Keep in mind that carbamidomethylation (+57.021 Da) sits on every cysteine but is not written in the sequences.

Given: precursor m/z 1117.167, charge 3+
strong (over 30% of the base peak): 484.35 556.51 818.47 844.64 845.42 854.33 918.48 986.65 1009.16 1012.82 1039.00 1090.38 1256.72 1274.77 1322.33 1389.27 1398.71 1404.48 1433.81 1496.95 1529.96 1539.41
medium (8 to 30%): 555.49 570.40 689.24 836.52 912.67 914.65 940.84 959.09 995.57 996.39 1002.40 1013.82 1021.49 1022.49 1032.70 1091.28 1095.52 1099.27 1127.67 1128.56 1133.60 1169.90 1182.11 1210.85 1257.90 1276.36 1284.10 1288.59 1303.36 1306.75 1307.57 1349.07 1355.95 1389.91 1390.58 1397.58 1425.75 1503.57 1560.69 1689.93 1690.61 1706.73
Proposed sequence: EPLEHAANEEGENTN[+0.9840]AGAEEEDTGAEVAPIVR
Confidence in the match: very low, 35%
Alternative assignments: EPLEHAANEEGEN[+0.9840]TNAGAEEEDTGAEVAPIVR, very low, 30%; EPLEHAAN[+0.9840]EEGENTNAGAEEEDTGAEVAPIVR, very low, 15%
Same sequence; the site is what is uncertain.
Measured neutral mass: 3348.479 Da
Peak labels for the leading candidate: y4 (484.35); y5 (555.49); y10 (1012.82); y11 (1127.67); y12 (1256.72); b12 (1306.75); b18++ (918.48); b22++ (1169.90); b25++ (1284.10); b28++ (1433.81); y8-H2O (836.52); y10-NH3 (995.57); b12-H2O (1288.59); b14-H2O (1503.57); b27-H2O++ (1389.27); b30-H2O++ (1529.96); b16-H2O++ or b8-NH3 (845.42); b16++ or y8 (854.33); y10 M+1 (1013.82); y12 M+1 (1257.90); b12 M+1 (1307.57)

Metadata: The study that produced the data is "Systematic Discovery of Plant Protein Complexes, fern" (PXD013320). Biological source: Ceratopteris richardii. The sample: run type: fraction series; material: frond extract; extract: native extract, size exclusion chromatography. The protein sample was treated with trypsin for digestion. These spectra were measured on Orbitrap Fusion. Fragments were measured at unit resolution, so match them within 0.5 m/z.